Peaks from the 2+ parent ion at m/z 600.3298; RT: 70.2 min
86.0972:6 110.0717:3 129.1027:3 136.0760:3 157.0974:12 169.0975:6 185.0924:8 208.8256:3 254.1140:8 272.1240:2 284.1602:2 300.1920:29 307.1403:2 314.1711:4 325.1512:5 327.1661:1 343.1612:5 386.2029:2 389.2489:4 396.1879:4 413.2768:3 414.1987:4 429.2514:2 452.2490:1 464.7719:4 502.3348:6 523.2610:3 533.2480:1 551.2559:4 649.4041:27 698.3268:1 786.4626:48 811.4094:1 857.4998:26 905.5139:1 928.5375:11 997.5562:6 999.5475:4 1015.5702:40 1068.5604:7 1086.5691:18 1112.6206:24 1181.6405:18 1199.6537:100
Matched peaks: 389.2489 -> y3 +TRL, 502.3348 -> y4 +I, 649.4041 -> y5 +F, 786.4626 -> y6 +H, 857.4998 -> y7 +A, 429.2514 -> y7^2+, 928.5375 -> y8 +A, 464.7719 -> y8^2+, 1015.5702 -> y9 +S, 1112.6206 -> y10 +P, 185.0924 -> b2 +SP, 272.1240 -> b3 +S, 343.1612 -> b4 +A, 414.1987 -> b5 +A, 551.2559 -> b6 +H, 698.3268 -> b7 +F, 811.4094 -> b8 +I, 1068.5604 -> b10 +TR, 997.5562 -> y9-18, 254.1140 -> b3-18, 325.1512 -> b4-18, 396.1879 -> b5-18, 533.2480 -> b6-18, 157.0974 -> a2, 386.2029 -> a5, 523.2610 -> a6, 1199.6537 -> precursor, 327.1661 -> int PSAA, 86.0972 -> L/I immonium, 110.0717 -> H immonium
Top candidate: SPSAAHFITRL [almost certain]
Theoretical neutral mass: 1198.6459 Da
Mass error: -0.7 ppm
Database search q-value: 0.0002
Protein: Probable aminopeptidase NPEPL1 (NPEPL1, Q8NDH3)
Neutral mass: 1198.645 Da

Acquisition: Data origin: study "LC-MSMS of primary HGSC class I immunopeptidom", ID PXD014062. Organism of origin: Homo sapiens. Sample details: material: ovarian tumor tissue; clinical group: high-grade serous ovarian carcinoma; extract: MHC class I immunoprecipitated peptides (W6/32). Protease: none. MS/MS acquired on Q Exactive HF.